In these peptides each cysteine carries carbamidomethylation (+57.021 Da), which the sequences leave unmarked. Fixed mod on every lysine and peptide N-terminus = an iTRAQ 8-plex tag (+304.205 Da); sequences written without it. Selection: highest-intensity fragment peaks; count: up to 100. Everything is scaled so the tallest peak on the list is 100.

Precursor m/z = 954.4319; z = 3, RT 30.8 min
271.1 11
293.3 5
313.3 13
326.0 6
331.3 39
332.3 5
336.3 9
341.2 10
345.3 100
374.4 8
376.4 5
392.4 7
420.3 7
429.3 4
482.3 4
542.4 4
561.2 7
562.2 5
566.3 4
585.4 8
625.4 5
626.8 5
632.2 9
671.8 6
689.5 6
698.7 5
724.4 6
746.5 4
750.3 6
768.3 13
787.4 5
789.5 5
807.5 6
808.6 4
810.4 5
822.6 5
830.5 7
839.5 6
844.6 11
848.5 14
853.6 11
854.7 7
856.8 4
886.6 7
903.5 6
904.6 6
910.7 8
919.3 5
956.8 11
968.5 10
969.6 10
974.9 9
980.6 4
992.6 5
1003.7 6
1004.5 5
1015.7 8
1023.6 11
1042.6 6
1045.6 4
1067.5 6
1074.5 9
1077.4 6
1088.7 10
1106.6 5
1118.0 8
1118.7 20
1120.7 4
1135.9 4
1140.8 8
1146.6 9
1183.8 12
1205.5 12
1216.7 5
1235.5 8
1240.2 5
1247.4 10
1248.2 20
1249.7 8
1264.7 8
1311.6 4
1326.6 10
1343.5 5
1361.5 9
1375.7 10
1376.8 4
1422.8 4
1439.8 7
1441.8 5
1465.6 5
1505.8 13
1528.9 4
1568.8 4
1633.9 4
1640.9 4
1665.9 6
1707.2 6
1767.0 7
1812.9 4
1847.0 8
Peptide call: SM(ox)SQVDVDSGIENM(ox)EVDENDRR
ID confidence: 0.99
Next best: nothing close
Formula: C105[13C]7H185N34[15N]O48S2 | Monoisotopic mass: 2860.2758 Da | Backbone bonds with an ion: 11 of 21
Assignments: 313.3 = y2-H2O | 331.3 = y2 | 345.3 = y5^2 | 392.4 = b1 | 429.3 = y3-NH3 | 632.2 = y16^3 | 689.5 = y5 | 768.3 = y12^2 | 853.6 = b5 | 854.7 = b5 13C | 886.6 = y7-NH3 | 903.5 = y7 | 968.5 = b6 | 1067.5 = b7 | 1118.7 = y19^2 | 1235.5 = y21^2 | 1326.6 = b10 | 1439.8 = b11 | 1568.8 = b12

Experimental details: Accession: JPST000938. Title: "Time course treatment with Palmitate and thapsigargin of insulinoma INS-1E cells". Source organism: Rattus rattus. Proteolysis was carried out with trypsin. Setup: LTQ Orbitrap Velos, CID. Fragment m/z values are accurate only to about 0.5.